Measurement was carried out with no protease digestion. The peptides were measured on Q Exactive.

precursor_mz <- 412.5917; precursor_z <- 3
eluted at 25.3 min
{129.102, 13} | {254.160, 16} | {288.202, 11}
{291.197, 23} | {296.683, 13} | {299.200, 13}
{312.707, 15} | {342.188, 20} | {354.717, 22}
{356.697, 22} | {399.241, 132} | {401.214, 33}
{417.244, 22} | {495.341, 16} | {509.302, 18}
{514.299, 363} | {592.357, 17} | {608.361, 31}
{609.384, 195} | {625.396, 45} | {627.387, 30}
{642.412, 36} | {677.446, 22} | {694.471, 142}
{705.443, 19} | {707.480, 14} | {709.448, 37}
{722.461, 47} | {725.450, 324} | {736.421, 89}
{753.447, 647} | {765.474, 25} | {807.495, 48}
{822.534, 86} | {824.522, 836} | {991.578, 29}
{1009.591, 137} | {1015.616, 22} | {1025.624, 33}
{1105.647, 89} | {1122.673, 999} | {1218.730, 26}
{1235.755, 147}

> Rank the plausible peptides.
LPRKNLPERL 0.99

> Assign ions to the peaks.
254.160 [PR internal], 288.202 [y2], 296.683 [b5-NH3^2], 399.241 [y3-H2O], 417.244 [y3], 495.341 [b4], 514.299 [y4], 592.357 [b5-NH3], 609.384 [b5], 627.387 [y5], 694.471 [a6], 705.443 [b6-NH3], 722.461 [b6], 1025.624 [y8], 1105.647 [y9-NH3], 1122.673 [y9], 1235.755 [precursor]

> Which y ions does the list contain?
y2, y3, y4, y5, y8 and y9.